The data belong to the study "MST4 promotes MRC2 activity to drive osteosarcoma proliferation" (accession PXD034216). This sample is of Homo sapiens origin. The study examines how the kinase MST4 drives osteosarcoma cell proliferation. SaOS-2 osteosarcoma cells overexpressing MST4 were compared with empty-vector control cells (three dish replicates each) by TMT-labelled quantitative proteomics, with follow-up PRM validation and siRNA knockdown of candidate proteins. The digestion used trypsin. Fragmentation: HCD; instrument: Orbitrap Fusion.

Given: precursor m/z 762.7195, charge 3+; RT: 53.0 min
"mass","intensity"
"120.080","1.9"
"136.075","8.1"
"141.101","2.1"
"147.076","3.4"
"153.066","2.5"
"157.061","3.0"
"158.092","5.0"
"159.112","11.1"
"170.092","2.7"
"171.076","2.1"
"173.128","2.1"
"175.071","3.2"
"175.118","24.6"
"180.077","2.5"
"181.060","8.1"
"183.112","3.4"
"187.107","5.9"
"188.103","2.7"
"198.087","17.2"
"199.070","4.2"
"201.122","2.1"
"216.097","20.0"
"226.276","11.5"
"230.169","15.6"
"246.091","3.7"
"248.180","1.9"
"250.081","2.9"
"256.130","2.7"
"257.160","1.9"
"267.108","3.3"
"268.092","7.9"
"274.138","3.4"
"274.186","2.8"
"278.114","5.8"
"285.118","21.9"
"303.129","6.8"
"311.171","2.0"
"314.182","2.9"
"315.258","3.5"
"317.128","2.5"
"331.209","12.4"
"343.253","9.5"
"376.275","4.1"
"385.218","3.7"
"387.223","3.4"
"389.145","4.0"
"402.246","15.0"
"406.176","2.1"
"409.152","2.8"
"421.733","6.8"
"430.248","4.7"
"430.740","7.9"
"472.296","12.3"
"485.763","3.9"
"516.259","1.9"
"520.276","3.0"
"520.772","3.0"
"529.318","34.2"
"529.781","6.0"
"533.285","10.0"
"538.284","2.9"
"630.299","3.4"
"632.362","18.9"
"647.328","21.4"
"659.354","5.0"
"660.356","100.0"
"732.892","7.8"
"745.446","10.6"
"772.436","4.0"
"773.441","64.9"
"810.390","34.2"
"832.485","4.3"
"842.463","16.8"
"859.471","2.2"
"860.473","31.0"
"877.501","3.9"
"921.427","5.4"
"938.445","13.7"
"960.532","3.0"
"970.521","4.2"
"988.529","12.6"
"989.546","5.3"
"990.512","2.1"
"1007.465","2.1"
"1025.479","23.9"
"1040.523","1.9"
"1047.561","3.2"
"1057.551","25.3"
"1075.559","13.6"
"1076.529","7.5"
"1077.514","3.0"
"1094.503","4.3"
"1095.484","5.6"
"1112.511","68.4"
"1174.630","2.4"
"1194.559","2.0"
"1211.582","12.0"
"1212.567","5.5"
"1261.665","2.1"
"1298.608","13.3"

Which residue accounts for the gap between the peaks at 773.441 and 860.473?
Peak-to-peak difference 87.032; matches serine (S), residue mass 87.032.

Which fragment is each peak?
136.08 = immonium Y | 147.08 = internal SS-CO | 157.06 = internal SS-H2O | 158.09 = y1-NH3 | 159.11 = internal SV-CO | 173.13 = internal LS-CO | 175.07 = internal SS | 175.12 = y1 | 183.11 = internal LS-H2O | 187.11 = internal SV | 188.10 = internal SQ-CO | 198.09 = internal SQ-H2O | 201.12 = internal LS | 216.10 = internal SQ | 230.17 = tag ion | 246.09 = internal NM | 256.13 = internal SVS-H2O | 257.16 = y2-NH3 | 274.14 = internal SVS | 274.19 = y2 | 278.11 = internal YN | 285.12 = internal SQS-H2O | 303.13 = internal SQS | 314.18 = y3-NH3 | 315.26 = a1 | 317.13 = internal NMA | 331.21 = y3 | 343.25 = b1 | 385.22 = y4-NH3 | 402.25 = y4 | 409.15 = internal YNM | 472.30 = b2 | 516.26 = y5-NH3 | 529.32 = b3 | 533.29 = y5 | 630.30 = y6-NH3 | 632.36 = a4 | 647.33 = y6 | 660.36 = b4 | 745.45 = a5 | 773.44 = b5 | 810.39 = y7 | 842.46 = b6-H2O | 860.47 = b6 | 921.43 = y8-NH3 | 938.45 = y8 | 960.53 = a7 | 970.52 = b7-H2O | 988.53 = b7 | 1007.47 = y9-H2O | 1025.48 = y9 | 1047.56 = a8 | 1057.55 = b8-H2O | 1075.56 = b8 | 1094.50 = y10-H2O | 1095.48 = y10-NH3 | 1112.51 = y10 | 1174.63 = b9 | 1194.56 = y11-NH3 | 1211.58 = y11 | 1261.67 = b10 | 1298.61 = y12

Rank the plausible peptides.
(tmt)-LEGMLSQSVSSQYNMAGVR, probability 0.99

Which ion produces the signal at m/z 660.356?
m/z 660.356 is due to b4, that is, the first 4 residues (LEGM), charge 1+.

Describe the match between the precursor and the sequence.
Theoretical m/z 762.7188; mass error +0.9 ppm.

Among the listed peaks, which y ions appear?
y1, y2, y3, y4, y5, y6, y7, y8, y9, y10, y11 and y12.